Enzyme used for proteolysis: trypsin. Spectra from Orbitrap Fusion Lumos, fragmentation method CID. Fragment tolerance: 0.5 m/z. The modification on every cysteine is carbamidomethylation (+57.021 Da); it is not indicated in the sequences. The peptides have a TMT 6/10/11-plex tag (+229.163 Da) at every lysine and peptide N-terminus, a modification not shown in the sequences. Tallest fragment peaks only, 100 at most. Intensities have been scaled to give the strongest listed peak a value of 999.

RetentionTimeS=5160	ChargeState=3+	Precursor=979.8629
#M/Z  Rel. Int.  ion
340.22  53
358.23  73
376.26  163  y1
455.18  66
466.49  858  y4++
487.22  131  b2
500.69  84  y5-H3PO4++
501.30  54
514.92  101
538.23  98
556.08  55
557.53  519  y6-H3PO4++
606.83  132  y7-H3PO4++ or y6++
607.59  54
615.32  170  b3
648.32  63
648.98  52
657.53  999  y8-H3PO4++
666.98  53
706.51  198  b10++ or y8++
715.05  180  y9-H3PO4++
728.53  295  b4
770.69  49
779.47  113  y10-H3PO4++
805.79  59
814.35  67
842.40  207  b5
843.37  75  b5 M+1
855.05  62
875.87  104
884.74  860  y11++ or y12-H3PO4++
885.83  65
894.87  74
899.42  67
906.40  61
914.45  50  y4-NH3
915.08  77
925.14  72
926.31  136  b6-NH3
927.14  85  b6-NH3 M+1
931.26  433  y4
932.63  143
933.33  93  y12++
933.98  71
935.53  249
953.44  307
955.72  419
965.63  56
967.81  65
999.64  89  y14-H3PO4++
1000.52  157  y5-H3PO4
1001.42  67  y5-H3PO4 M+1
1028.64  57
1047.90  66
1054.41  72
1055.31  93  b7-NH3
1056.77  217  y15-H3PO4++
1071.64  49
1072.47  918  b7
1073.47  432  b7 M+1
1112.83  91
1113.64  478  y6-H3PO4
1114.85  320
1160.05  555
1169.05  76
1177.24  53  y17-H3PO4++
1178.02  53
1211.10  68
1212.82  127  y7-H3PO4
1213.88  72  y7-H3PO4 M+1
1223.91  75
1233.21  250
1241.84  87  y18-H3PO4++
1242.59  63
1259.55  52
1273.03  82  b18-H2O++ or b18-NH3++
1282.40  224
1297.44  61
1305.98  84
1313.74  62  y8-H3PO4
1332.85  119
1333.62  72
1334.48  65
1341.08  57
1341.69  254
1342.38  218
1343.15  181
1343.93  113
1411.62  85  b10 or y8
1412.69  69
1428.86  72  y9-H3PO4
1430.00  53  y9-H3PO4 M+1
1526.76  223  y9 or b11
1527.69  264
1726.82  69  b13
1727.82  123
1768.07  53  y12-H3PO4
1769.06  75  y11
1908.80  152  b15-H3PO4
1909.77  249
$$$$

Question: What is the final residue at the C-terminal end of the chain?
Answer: The residue is lysine (K).

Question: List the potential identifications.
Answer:
1. QEQINTEPLEDTVLS[Phospho]PTKK [confident]

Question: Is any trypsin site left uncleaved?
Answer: missed=1; after K18.